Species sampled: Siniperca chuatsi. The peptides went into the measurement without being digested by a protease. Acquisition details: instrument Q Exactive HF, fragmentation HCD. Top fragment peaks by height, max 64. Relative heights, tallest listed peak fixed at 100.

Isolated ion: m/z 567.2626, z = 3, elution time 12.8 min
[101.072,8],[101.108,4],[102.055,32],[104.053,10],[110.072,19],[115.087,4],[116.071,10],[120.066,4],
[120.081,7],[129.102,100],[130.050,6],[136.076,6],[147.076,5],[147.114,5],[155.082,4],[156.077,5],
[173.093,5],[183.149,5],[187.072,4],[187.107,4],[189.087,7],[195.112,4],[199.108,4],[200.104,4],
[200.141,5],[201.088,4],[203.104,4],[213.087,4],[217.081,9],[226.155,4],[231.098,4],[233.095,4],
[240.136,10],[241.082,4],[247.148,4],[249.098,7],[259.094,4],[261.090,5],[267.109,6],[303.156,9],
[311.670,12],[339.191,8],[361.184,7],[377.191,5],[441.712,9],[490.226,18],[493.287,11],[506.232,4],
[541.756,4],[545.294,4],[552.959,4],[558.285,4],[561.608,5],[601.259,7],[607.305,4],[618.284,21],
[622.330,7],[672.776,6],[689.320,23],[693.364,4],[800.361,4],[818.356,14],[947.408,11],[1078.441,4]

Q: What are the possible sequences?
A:
1. KVQHEMEEAQERAD | confident

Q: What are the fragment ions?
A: 101.072 Imm-Q; 101.108 a1; 102.055 Imm-E; 104.053 Imm-M; 110.072 Imm-H; 187.072 y2-H2O; 247.148 b4^2+; 303.156 b5-NH3^2+; 311.670 b5^2+; 361.184 y3; 377.191 b6^2+; 441.712 b7^2+; 490.226 y4; 493.287 b4; 506.232 b8^2+; 541.756 b9^2+; 601.259 y5-NH3; 618.284 y5; 622.330 b5; 672.776 y11^2+; 689.320 y6; 800.361 y7-H2O; 818.356 y7; 947.408 y8; 1078.441 y9

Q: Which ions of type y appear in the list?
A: y3, y4, y5, y6, y7, y8, y9 and y11.

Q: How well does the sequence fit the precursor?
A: With a calculated m/z of 567.2617, the error comes to +1.7 ppm.

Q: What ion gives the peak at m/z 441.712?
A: m/z 441.712, ion b7^2+, the first 7 residues (KVQHEME), charge 2+.